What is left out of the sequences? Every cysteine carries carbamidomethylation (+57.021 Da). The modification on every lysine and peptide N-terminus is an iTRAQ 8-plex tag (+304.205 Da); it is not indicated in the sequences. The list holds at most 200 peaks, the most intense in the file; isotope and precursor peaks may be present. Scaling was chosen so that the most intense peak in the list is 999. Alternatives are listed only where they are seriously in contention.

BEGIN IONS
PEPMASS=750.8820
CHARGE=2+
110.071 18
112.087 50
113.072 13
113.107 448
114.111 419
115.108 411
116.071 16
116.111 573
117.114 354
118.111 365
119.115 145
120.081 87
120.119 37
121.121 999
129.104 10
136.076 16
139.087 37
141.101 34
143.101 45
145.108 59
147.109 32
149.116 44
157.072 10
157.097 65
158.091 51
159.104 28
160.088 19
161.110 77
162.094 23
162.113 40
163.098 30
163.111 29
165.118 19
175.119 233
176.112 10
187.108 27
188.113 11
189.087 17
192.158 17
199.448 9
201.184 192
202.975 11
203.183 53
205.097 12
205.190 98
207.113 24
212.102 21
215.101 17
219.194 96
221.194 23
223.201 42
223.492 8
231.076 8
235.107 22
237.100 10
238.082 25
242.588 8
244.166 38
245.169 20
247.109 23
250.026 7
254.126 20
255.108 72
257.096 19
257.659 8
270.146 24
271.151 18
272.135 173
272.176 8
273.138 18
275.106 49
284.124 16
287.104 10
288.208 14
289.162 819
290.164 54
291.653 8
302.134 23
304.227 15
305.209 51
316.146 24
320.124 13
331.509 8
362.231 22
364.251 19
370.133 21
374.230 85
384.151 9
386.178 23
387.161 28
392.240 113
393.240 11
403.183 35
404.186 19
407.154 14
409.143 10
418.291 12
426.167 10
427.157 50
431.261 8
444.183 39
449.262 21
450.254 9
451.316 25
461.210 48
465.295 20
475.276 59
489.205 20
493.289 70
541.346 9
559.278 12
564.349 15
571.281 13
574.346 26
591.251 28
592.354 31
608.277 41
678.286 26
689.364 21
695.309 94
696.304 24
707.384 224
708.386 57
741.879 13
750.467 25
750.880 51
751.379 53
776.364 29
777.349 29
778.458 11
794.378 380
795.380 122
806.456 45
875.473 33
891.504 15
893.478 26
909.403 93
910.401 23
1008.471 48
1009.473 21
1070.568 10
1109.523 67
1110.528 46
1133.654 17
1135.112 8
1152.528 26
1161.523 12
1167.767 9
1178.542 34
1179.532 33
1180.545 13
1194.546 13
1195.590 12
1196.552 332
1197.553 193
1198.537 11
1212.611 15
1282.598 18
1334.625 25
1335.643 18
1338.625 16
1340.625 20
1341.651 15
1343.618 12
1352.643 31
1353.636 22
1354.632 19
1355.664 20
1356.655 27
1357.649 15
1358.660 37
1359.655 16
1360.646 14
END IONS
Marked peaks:
175.119,y1 +R
289.162,y2 +N
461.210,y4 +GD
608.277,y5 +F
695.309,y6 +S
794.378,y7 +V
909.403,y8 +D
1008.471,y9 +V
1109.523,y10 +T
392.240,b1 +S
493.289,b2 +T
592.354,b3 +V
707.384,b4 +D
806.456,b5 +V
893.478,b6 +S
1212.611,b9 +FGD
158.091,y1-NH3
271.151,y2-H2O
272.135,y2-NH3
386.178,y3-H2O
387.161,y3-NH3
444.183,y4-NH3
591.251,y5-NH3
678.286,y6-NH3
776.364,y7-H2O
777.349,y7-NH3
475.276,b2-H2O
574.346,b3-H2O
689.364,b4-H2O
875.473,b6-H2O
364.251,a1
465.295,a2
778.458,a5
741.879,precursor-H2O^2
750.880,precursor^2
187.108,internal VS
205.097,internal FG
207.113,internal SF-CO
215.101,internal VD
235.107,internal SF
284.124,internal DVS-H2O
302.134,internal DVS
320.124,internal FGD
407.154,internal SFGD
112.087,Imm-R-NH3
305.209,intact tag
113.107,tag reporter
114.111,tag reporter
115.108,tag reporter
116.111,tag reporter
117.114,tag reporter
118.111,tag reporter
119.115,tag reporter
120.119,tag reporter
121.121,tag reporter
273.138,y2-NH3 iso1
290.164,y2 iso1
393.240,b1 iso1
708.386,b4 iso1
751.379,precursor^2 iso1
795.380,y7 iso1
910.401,y8 iso1
1009.473,y9 iso1
1110.528,y10 iso1
Ranked matches:
1. STVDVSFGDNR - near certain
PTMs: only the fixed ones | Formula: C56[13C]7H101N18[15N]O23 | Calculated monoisotopic mass: 1499.7523 Da | Precursor mass error: -1.9 ppm | Explained intensity: 69% | Cleavages seen: 9 of 10 | Source protein: CSD domain-containing protein (PHATRDRAFT_47905, B7G5B5) | Residues: 157-167 | Species: Phaeodactylum tricornutum | Measured neutral mass: 1499.749 Da | Residues whose order the peaks leave open: G8-D9

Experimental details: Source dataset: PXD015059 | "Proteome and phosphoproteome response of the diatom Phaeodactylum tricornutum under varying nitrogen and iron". This one is from Phaeodactylum tricornutum. The sample: material: cells. Proteins were digested with trypsin. The experiment used LTQ Orbitrap Velos as its mass spectrometer.